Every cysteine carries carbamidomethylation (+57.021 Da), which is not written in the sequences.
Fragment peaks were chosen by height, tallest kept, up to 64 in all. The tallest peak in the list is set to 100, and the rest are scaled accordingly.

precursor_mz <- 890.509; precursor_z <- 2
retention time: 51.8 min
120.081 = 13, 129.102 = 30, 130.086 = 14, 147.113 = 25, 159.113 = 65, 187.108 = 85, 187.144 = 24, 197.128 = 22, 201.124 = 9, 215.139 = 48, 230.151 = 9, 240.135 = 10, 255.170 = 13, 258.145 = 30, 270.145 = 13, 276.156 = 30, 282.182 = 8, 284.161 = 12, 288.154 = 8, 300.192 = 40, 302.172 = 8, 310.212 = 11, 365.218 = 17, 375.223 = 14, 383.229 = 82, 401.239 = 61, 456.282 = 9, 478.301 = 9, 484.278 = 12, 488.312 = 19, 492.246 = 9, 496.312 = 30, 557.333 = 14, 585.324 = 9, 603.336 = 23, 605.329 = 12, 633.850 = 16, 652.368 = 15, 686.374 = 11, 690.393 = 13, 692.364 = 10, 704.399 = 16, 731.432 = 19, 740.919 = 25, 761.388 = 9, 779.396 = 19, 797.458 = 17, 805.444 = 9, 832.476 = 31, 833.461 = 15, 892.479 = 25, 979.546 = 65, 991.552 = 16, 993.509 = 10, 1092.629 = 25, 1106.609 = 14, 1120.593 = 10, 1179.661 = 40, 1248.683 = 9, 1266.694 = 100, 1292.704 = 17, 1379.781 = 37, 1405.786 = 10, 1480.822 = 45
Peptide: SVITLSSIFTKDLVEK
Match probability: 99%
Modified residues: none | Share of listed intensity explained: 82% | Observed mass: 1779.003 Da
Assigned peaks:
120.081 = 13 <imm. F>, 129.102 = 30 <y1-H2O>, 130.086 = 14 <y1-NH3>, 147.113 = 25 <y1>, 159.113 = 65 <a2>, 187.108 = 85 <b2>, 187.144 = 24 <internal IT-CO>, 197.128 = 22 <internal IT-H2O>, 201.124 = 9 <internal LS>, 215.139 = 48 <internal IT>, 230.151 = 9 <internal TK>, 240.135 = 10 <unknown>, 255.170 = 13 <unknown>, 258.145 = 30 <y2-H2O>, 270.145 = 13 <internal LSS-H2O>, 276.156 = 30 <y2>, 282.182 = 8 <b3-H2O>, 284.161 = 12 <internal TLS-H2O>, 288.154 = 8 <internal LSS>, 300.192 = 40 <b3>, 302.172 = 8 <internal TLS>, 310.212 = 11 <unknown>, 365.218 = 17 <unknown>, 375.223 = 14 <y3>, 383.229 = 82 <b4-H2O>, 401.239 = 61 <b4>, 456.282 = 9 <internal KDLV>, 478.301 = 9 <unknown>, 484.278 = 12 <unknown>, 488.312 = 19 <y4>, 492.246 = 9 <internal FTKD>, 496.312 = 30 <b5-H2O>, 557.333 = 14 <unknown>, 585.324 = 9 <y5-H2O>, 603.336 = 23 <y5>, 605.329 = 12 <unknown>, 633.850 = 16 <y11(2+)>, 652.368 = 15 <unknown>, 686.374 = 11 <unknown>, 690.393 = 13 <y12(2+)>, 692.364 = 10 <unknown>, 704.399 = 16 <unknown>, 731.432 = 19 <y6>, 740.919 = 25 <y13(2+)>, 761.388 = 9 <unknown>, 779.396 = 19 <unknown>, 797.458 = 17 <y14(2+)>, 805.444 = 9 <unknown>, 832.476 = 31 <y7>, 833.461 = 15 <unknown>, 892.479 = 25 <unknown>, 979.546 = 65 <y8>, 991.552 = 16 <unknown>, 993.509 = 10 <unknown>, 1092.629 = 25 <y9>, 1106.609 = 14 <unknown>, 1120.593 = 10 <unknown>, 1179.661 = 40 <y10>, 1248.683 = 9 <y11-H2O>, 1266.694 = 100 <y11>, 1292.704 = 17 <b12>, 1379.781 = 37 <y12>, 1405.786 = 10 <b13>, 1480.822 = 45 <y13>

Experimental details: The method of fragmentation was HCD. The sample consists of synthetic peptides.